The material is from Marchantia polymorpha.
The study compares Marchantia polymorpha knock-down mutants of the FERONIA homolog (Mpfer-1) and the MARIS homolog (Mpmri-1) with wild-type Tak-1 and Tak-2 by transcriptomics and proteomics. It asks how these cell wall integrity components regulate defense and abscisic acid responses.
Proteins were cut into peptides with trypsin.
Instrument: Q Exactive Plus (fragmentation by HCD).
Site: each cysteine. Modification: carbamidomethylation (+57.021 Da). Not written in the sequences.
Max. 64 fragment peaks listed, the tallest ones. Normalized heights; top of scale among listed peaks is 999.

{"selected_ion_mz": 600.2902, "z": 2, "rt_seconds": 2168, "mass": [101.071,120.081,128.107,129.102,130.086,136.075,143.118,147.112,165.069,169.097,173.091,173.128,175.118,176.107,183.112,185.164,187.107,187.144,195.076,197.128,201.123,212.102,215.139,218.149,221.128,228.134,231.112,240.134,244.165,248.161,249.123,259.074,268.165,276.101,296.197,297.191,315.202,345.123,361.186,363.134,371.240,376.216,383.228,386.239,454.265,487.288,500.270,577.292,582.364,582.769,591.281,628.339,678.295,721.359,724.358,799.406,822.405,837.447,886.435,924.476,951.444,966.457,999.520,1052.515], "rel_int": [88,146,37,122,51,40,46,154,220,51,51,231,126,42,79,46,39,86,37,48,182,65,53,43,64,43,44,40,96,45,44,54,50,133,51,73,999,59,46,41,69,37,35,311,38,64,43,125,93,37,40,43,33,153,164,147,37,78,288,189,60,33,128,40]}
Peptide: M[Oxidation]QSLFSNQTK
Match confidence: 0.99
Next best: -
Mods: oxidation on M1
Formula: C50H82N14O18S
Intensity explained: 25%
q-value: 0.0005
Assigned peaks: 101.071 -> Imm-Q, 120.081 -> Imm-F, 129.102 -> y1-H2O, 130.086 -> y1-NH3, 147.112 -> y1, 212.102 -> b2-CH4SO, 248.161 -> y2, 259.074 -> b2-NH3, 276.101 -> b2, 345.123 -> b3-H2O, 363.134 -> b3, 376.216 -> y3, 577.292 -> y5, 591.281 -> parent-H2O(2+), 724.358 -> y6, 837.447 -> y7, 924.476 -> y8
Another precursor seems to contribute: VTLSGNQEPVR (2+, m/z 600.32): 175.118 -> y1, 201.123 -> b2, 371.240 -> y3, 628.339 -> y5, 799.406 -> y7, 886.435 -> y8, 999.520 -> y9